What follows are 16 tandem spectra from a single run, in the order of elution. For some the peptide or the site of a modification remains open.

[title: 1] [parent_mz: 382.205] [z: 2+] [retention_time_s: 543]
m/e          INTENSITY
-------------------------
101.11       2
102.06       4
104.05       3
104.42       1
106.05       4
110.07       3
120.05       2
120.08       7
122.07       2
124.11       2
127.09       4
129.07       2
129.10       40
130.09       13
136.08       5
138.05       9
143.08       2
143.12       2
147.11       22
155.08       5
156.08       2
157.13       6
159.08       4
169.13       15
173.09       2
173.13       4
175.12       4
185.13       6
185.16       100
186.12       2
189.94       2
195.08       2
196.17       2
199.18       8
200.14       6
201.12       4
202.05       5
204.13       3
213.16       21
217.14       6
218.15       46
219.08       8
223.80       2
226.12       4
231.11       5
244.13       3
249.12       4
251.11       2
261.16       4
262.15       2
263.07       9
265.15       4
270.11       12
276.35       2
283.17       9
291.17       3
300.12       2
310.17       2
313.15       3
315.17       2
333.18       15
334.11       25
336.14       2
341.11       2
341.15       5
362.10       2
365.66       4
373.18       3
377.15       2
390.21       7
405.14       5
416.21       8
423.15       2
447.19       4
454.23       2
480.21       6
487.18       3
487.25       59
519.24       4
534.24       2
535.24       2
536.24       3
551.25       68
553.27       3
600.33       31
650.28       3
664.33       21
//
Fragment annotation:
y(1)	147.11
y(2)	218.15
y(3)	333.18
y(4)	480.21
y(5)	551.25
y(6)	664.33
b(2)	213.16
y(1)-H2O	129.10
y(1)-NH3	130.09
y(2)-H2O	200.14
y(2)-NH3	201.12
y(3)-H2O	315.17
y(4)-CH4SO	416.21
y(5)-CH4SO	487.25
y(6)-CH4SO	600.33
a(2)	185.16
internal LA-CO	157.13
internal LA	185.13
internal AM[Oxidation]	219.08
internal M[Oxidation]D	263.07
internal AM[Oxidation]D	334.11
internal AM[Oxidation]DA	405.14
internal LAM[Oxidation]D	447.19
imm. K	101.11
imm. M	104.05
Call: VLAM[Oxidation]DAK [99%]
Intensity explained: 70% | Backbone bonds with an ion: 6 of 6 | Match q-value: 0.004 | Precursor neutral mass: 762.395 Da | Residues whose order the peaks leave open: none

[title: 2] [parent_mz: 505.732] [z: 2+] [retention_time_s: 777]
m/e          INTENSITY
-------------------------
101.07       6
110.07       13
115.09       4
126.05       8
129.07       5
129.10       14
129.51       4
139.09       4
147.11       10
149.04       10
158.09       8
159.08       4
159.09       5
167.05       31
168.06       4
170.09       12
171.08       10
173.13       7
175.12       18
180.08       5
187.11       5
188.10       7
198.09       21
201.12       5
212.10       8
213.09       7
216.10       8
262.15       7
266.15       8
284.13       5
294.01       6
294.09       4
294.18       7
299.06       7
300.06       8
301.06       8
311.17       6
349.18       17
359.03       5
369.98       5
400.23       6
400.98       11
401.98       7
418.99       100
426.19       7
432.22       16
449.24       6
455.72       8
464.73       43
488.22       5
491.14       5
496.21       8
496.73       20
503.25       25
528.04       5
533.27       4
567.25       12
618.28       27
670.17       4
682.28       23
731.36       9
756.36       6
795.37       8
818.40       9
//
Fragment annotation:
y(1)	175.12
y(2)	262.15
y(3)	349.18
y(4)	496.21
y(5)	567.25
y(5)^2	284.13
y(6)	682.28
y(7)	795.37
b(2)	216.10
y(1)-NH3	158.09
y(4)-CH4SO	432.22
y(5)-CH4SO	503.25
y(6)-CH4SO	618.28
y(7)-CH4SO	731.36
y(8)-CH4SO	818.40
b(2)-H2O	198.09
b(3)-H2O	311.17
b(4)-H2O	426.19
a(1)	101.07
a(2)	188.10
p-H2O^2	496.73
Call: QSLDAM[Oxidation]SSR [99%]
Intensity explained: 37% | Backbone bonds with an ion: 7 of 8 | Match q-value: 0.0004 | Precursor neutral mass: 1009.449 Da | Residues whose order the peaks leave open: Q1-S2

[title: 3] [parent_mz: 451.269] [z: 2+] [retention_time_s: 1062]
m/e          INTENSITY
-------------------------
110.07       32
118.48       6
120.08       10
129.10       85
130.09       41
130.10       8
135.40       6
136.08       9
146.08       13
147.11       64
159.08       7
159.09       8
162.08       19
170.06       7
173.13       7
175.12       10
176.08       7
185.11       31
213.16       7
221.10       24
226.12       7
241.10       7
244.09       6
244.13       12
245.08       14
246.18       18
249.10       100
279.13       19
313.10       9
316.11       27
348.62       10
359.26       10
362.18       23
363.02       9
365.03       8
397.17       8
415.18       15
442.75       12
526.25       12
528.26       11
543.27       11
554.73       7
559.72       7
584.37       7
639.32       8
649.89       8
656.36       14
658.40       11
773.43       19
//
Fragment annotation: no assignments
Call: no reliable match
Precursor neutral mass: 900.523 Da

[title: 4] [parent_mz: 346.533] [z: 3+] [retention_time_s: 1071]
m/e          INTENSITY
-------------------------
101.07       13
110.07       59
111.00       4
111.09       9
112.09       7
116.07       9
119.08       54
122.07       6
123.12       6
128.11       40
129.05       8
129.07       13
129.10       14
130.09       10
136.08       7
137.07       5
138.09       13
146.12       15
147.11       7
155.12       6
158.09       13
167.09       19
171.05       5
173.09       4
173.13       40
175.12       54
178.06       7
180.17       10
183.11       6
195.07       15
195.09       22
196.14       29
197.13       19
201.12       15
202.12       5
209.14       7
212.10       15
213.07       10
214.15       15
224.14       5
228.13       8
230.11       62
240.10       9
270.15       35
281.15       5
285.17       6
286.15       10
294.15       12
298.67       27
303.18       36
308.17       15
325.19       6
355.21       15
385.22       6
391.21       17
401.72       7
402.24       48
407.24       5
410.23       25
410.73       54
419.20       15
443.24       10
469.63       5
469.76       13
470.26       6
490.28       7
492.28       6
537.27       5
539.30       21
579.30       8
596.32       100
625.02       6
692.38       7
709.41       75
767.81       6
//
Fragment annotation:
y(1)	175.12
y(2)	303.18
y(3)	402.24
y(4)	539.30
y(4)^2	270.15
y(5)	596.32
y(5)^2	298.67
y(6)	709.41
y(6)^2	355.21
y(8)^2	469.76
b(2)	201.12
y(1)-NH3	158.09
y(2)-H2O	285.17
y(2)-NH3	286.15
y(3)-NH3	385.22
y(5)-NH3	579.30
y(6)-NH3	692.38
y(7)-NH3^2	410.73
b(2)-H2O	183.11
a(2)	173.13
internal TQ-CO	202.12
internal TQ-H2O	212.10
internal VQ	228.13
internal TQ	230.11
internal GHV	294.15
internal LGH	308.17
internal LGHV	407.24
imm. Q	101.07
imm. H	110.07
imm. R-NH3	112.09
Call: VTQLGHVQR [99%]
Intensity explained: 60% | Backbone bonds with an ion: 8 of 8 | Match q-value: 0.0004 | Precursor neutral mass: 1036.577 Da | Residues whose order the peaks leave open: none

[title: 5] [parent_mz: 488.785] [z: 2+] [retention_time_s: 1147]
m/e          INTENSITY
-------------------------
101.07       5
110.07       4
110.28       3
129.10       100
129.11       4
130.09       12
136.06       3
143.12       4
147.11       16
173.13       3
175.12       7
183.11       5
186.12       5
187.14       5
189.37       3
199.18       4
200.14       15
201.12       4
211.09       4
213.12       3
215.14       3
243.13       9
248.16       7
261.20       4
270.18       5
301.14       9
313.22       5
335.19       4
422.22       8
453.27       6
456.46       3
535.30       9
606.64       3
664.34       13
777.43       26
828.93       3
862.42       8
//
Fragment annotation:
y(1)	147.11
y(2)	248.16
y(3)	335.19
y(4)	422.22
y(5)	535.30
y(6)	664.34
y(7)	777.43
y(8)^2	453.27
b(2)	200.14
b(3)	313.22
y(1)-H2O	129.10
y(1)-NH3	130.09
b(2)-NH3	183.11
b(4)-NH3^2	213.12
Call: AKIELSSTK [99%]
Intensity explained: 68% | Backbone bonds with an ion: 8 of 8 | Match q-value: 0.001 | Precursor neutral mass: 975.555 Da | Residues whose order the peaks leave open: none

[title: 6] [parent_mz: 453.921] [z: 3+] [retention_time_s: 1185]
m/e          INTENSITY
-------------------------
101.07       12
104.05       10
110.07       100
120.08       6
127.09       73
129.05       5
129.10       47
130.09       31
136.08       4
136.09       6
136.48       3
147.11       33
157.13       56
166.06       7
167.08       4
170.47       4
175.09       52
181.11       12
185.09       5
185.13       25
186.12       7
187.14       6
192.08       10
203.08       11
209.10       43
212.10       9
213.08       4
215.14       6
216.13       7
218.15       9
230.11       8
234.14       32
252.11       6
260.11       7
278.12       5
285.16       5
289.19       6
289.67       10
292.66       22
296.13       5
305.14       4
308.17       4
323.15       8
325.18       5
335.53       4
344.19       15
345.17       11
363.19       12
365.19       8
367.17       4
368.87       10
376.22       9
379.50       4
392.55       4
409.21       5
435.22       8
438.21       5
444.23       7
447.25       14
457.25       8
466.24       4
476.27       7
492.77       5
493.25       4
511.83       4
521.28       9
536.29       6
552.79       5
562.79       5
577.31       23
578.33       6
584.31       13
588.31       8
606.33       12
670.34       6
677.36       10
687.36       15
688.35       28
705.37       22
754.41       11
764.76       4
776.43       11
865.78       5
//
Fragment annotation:
y(1)	147.11
y(2)	218.15
y(3)	289.19
y(4)	376.22
y(5)	447.25
y(6)	584.31
y(6)^2	292.66
y(8)	754.41
y(11)^2	552.79
y(11)^3	368.87
y(12)^2	588.31
y(12)^3	392.55
b(2)	185.13
b(6)	606.33
b(7)	677.36
b(8)	776.43
b(9)^2	457.25
b(10)^2	492.77
b(11)^2	536.29
y(1)-H2O	129.10
y(1)-NH3	130.09
b(12)-H2O^2	562.79
a(2)	157.13
internal ASA-H2O	212.10
internal ASA	230.11
internal HAS-H2O	278.12
internal NVA	285.16
internal HAS	296.13
internal AVH	308.17
internal AHN	323.15
internal HASA	367.17
imm. H	110.07
Call: ALAHNVAVHASAAK [99%]
Intensity explained: 47% | Backbone bonds with an ion: 10 of 13 | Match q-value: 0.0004 | Precursor neutral mass: 1358.741 Da | Residues whose order the peaks leave open: A1-L2, H4-V6

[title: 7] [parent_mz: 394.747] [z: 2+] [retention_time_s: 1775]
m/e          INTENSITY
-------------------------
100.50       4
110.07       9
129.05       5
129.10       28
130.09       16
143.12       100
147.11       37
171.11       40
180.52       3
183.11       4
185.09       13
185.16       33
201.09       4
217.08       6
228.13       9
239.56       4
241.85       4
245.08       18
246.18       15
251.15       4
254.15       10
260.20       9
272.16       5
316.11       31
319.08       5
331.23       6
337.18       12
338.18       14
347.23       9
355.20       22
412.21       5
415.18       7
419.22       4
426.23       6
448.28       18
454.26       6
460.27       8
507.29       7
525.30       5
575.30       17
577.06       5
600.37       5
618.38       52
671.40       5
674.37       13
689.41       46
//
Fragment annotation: no assignments
Call: no peptide assigned
Precursor neutral mass: 787.479 Da

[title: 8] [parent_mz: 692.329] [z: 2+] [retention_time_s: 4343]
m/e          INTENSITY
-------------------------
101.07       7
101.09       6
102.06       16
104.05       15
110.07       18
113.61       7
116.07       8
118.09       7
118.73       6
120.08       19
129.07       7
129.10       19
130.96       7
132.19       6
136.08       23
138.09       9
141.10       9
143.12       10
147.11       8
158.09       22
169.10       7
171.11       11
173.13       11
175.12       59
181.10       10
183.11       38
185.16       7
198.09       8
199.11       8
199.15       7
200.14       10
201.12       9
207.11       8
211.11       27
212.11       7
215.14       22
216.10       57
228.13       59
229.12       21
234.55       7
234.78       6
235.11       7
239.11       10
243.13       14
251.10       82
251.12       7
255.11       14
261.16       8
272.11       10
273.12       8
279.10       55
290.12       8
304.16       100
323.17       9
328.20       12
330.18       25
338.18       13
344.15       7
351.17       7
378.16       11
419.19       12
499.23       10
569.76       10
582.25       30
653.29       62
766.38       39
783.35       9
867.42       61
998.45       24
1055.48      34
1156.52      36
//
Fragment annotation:
y(1)	175.12
y(2)	304.16
y(3)	419.19
y(8)	998.45
y(9)	1055.48
y(10)	1156.52
b(2)	228.13
y(1)-NH3	158.09
y(10)-H2O^2	569.76
b(2)-NH3	211.11
a(2)	200.14
imm. E	102.06
imm. M	104.05
imm. F	120.08
Call: LNTGM[Oxidation]TIAFDER [75%]
Precursor neutral mass: 1382.643 Da

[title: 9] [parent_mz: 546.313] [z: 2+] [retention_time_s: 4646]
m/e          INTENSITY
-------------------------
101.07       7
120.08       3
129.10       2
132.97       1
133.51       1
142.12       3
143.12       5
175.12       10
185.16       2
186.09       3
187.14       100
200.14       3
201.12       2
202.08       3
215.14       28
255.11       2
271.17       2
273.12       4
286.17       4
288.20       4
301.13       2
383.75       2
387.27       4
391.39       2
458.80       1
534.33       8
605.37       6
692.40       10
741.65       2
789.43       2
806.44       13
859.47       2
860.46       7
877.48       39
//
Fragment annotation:
y(1)	175.12
y(2)	288.20
y(3)	387.27
y(4)	534.33
y(5)	605.37
y(6)	692.40
y(7)	806.44
y(8)	877.48
b(2)	215.14
b(3)	286.17
y(2)-NH3	271.17
y(7)-NH3	789.43
y(8)-H2O	859.47
y(8)-NH3	860.46
a(2)	187.14
internal AN	186.09
internal NS	202.08
internal ANS-H2O	255.11
internal ANS	273.12
imm. F	120.08
Call: TLANSAFVIR [99%]
Intensity explained: 88% | Backbone bonds with an ion: 8 of 9 | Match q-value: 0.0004 | Precursor neutral mass: 1090.611 Da | Residues whose order the peaks leave open: T1-L2

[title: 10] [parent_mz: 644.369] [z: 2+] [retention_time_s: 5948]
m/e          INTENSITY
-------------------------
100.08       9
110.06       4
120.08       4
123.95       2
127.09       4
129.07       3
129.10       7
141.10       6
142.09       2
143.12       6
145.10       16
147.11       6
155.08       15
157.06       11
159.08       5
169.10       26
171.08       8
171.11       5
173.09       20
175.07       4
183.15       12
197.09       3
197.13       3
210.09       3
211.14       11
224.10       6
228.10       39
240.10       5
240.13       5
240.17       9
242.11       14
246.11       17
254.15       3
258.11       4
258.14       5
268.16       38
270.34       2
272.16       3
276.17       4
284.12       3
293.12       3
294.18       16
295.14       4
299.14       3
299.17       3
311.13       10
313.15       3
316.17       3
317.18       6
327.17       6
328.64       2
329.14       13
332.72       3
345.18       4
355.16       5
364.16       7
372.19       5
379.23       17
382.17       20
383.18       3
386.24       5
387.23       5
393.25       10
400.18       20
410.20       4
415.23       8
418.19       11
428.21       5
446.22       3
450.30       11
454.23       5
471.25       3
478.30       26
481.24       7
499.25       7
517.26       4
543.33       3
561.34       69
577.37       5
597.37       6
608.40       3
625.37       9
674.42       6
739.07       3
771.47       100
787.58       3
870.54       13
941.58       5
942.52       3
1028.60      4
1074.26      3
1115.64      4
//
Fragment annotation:
y(1)	147.11
y(2)	294.18
y(3)	393.25
y(5)	561.34
y(6)	674.42
y(7)	771.47
y(7)^2	386.24
y(8)	870.54
y(10)	1028.60
y(11)	1115.64
b(2)	173.09
b(5)	418.19
b(6)	517.26
y(1)-H2O	129.10
y(2)-H2O	276.17
b(2)-H2O	155.08
b(3)-H2O	242.11
b(4)-H2O	313.15
b(5)-H2O	400.18
b(6)-H2O	499.25
a(2)	145.10
internal PA-CO	141.10
internal AV-CO	143.12
internal SA	159.08
internal PA	169.10
internal AV	171.11
internal PL-CO	183.15
internal VP	197.13
internal PL	211.14
internal SAS-H2O	228.10
internal ASV-H2O	240.13
internal SAS	246.11
internal ASV	258.14
internal PAV	268.16
internal SASV	345.18
internal PLPA	379.23
internal PAVF	415.23
internal PLPAV	478.30
internal PLPAVF	625.37
imm. F	120.08
Call: ATSASVPLPAVFK [95%]
Intensity explained: 70% | Backbone bonds with an ion: 9 of 12 | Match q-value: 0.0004 | Precursor neutral mass: 1286.723 Da | Residues whose order the peaks leave open: A1-T2, A4-S5, P9-A10

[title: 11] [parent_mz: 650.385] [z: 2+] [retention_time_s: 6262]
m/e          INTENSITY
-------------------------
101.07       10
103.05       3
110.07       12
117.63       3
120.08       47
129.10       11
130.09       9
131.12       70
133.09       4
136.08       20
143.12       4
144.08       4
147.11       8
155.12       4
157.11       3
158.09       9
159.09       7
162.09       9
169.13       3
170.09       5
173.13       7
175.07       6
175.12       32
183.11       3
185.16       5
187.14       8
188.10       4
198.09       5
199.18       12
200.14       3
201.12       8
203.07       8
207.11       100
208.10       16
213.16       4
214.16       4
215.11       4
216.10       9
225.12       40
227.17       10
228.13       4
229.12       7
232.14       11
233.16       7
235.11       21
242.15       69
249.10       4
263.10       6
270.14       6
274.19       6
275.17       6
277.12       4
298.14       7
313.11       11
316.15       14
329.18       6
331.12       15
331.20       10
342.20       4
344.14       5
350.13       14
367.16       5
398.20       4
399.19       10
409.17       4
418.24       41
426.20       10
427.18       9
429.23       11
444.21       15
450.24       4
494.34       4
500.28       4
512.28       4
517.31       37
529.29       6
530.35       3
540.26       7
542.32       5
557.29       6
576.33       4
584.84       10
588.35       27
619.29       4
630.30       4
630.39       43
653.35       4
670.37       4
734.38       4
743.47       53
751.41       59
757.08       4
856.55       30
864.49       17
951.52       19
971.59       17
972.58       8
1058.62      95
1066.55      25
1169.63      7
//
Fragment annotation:
y(1)	175.12
y(3)	517.31
y(4)	630.39
y(5)	743.47
y(6)	856.55
b(2)	228.13
b(4)	444.21
b(5)	557.29
b(6)	670.37
y(1)-H2O	157.11
y(1)-NH3	158.09
y(3)-NH3	500.28
y(9)-NH3^2	584.84
b(3)-NH3	298.14
b(4)-H2O	426.20
b(4)-NH3	427.18
b(5)-NH3	540.26
b(6)-NH3	653.35
b(8)-H2O	951.52
a(2)	200.14
a(5)	529.29
imm. W	159.09
Call: NISEILIWRR [55%]
Precursor neutral mass: 1298.755 Da

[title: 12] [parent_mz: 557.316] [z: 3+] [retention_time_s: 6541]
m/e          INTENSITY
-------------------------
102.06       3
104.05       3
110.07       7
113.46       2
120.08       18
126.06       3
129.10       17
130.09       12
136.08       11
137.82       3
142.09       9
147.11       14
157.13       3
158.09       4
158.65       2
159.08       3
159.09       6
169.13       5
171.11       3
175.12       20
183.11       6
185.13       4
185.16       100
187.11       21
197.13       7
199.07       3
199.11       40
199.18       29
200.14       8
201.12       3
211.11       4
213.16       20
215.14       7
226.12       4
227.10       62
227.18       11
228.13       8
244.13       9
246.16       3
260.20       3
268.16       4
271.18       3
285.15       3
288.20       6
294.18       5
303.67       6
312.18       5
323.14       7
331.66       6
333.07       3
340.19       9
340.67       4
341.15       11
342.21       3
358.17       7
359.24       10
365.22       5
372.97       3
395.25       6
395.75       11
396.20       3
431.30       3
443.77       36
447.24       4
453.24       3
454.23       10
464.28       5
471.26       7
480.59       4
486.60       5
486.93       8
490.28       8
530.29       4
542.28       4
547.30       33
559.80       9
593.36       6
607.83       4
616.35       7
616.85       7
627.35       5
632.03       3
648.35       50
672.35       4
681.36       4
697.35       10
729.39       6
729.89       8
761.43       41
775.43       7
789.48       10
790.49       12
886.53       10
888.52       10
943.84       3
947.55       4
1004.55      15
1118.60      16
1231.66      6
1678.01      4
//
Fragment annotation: no assignments
Call: not identified
Precursor neutral mass: 1668.926 Da

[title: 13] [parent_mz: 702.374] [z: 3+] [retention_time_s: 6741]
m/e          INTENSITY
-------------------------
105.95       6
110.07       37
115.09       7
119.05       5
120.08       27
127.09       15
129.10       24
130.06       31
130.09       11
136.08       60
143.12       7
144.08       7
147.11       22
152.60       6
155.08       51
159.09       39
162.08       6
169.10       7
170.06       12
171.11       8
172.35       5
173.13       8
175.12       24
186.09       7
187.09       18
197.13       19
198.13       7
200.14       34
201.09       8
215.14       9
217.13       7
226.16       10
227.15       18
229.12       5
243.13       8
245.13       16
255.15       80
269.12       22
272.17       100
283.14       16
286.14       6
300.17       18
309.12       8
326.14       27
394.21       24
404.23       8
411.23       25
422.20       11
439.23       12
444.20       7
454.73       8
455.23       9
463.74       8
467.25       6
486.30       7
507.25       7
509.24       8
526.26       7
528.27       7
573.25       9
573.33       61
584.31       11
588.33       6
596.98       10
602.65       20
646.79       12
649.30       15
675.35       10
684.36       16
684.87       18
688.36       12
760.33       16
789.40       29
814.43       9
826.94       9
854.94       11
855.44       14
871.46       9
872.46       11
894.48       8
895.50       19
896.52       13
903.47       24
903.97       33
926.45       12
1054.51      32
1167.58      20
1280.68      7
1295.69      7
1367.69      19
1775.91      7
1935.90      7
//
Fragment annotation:
y(1)	175.12
y(4)	486.30
y(5)	573.33
y(6)	688.36
y(7)	789.40
y(8)	926.45
y(8)^2	463.74
y(10)	1054.51
y(11)	1167.58
y(11)^2	584.31
y(12)	1280.68
y(13)	1367.69
y(13)^2	684.36
y(17)^2	854.94
y(18)^2	903.47
y(18)^3	602.65
b(2)	300.17
y(8)-H2O^2	454.73
y(8)-NH3^2	455.23
y(13)-H2O^2	675.35
y(18)-H2O^2	894.48
a(2)	272.17
internal PGN	269.12
internal SPT	286.14
internal PGNG	326.14
internal PGNGI	439.23
internal PGNGIS	526.26
imm. H	110.07
imm. W	159.09
y(13)^2 13C	684.87
y(17)^2 13C	855.44
y(18)^2 13C	903.97
Call: WLPGNGISIIGAHTDSPTLR [99%]
Intensity explained: 44% | Backbone bonds with an ion: 12 of 19 | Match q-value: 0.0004 | Precursor neutral mass: 2104.100 Da | Residues whose order the peaks leave open: W1-L2, G4-I7, G11-A12, P17-L19

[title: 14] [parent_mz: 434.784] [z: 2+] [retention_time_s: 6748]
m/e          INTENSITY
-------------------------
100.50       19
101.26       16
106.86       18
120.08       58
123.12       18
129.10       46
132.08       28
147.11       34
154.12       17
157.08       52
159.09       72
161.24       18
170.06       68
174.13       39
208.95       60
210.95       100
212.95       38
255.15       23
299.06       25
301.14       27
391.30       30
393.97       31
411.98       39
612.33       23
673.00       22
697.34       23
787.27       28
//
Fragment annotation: no assignments
Call: unknown
Precursor neutral mass: 867.553 Da

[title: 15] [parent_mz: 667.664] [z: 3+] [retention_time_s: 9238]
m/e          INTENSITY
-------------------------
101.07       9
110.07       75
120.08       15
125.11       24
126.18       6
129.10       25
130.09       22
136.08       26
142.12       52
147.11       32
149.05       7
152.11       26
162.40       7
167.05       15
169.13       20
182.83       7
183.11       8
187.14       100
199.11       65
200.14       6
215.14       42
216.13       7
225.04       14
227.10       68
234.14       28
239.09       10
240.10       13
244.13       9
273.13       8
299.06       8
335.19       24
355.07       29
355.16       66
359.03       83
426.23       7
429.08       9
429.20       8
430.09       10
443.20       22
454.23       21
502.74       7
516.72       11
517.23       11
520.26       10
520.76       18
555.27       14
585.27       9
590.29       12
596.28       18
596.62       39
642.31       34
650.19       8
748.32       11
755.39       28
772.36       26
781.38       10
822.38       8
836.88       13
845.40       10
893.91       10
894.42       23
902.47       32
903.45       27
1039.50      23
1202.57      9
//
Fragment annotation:
y(1)	147.11
y(2)	234.14
y(3)	335.19
y(5)	555.27
y(6)	642.31
y(7)	755.39
y(8)	902.47
y(9)	1039.50
y(9)^2	520.26
y(10)	1202.57
y(14)^2	845.40
y(15)^2	893.91
y(15)^3	596.28
b(2)	215.14
y(1)-H2O	129.10
y(1)-NH3	130.09
y(2)-H2O	216.13
y(13)-NH3^2	772.36
y(14)-NH3^2	836.88
b(7)-H2O	781.38
a(2)	187.14
internal TP	199.11
internal PE	227.10
internal PEQ	355.16
internal PEQV	454.23
internal PEQVM	585.27
imm. Q	101.07
imm. H	110.07
imm. F	120.08
imm. Y	136.08
Call: LTPEQVMYHFISGYTSK [99%]
Intensity explained: 60% | Backbone bonds with an ion: 11 of 16 | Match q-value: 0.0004 | Precursor neutral mass: 1999.970 Da | Residues whose order the peaks leave open: L1-T2, E4-M7, G13-Y14

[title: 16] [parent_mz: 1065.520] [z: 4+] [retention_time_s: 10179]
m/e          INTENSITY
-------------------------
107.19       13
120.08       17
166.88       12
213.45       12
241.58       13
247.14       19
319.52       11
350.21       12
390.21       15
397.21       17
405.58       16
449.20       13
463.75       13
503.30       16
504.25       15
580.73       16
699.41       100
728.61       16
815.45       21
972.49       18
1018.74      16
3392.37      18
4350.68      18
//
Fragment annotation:
y(3)	390.21
y(4)	503.30
y(6)	699.41
y(6)^2	350.21
b(2)	247.14
y(19)-NH3^2	972.49
internal PGIE	397.21
imm. F	120.08
Call: FVLNENPQNYFAEVEQAAFSPSHTVPGIEASADPVLQSR [60%]
Precursor neutral mass: 4258.051 Da

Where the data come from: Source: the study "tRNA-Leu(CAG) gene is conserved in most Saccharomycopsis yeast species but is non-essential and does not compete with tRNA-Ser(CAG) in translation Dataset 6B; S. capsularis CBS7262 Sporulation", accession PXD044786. Organism of origin: Saccharomycopsis capsularis. The digestion used trypsin. Instrument used: Q Exactive. Fragmentation used: HCD.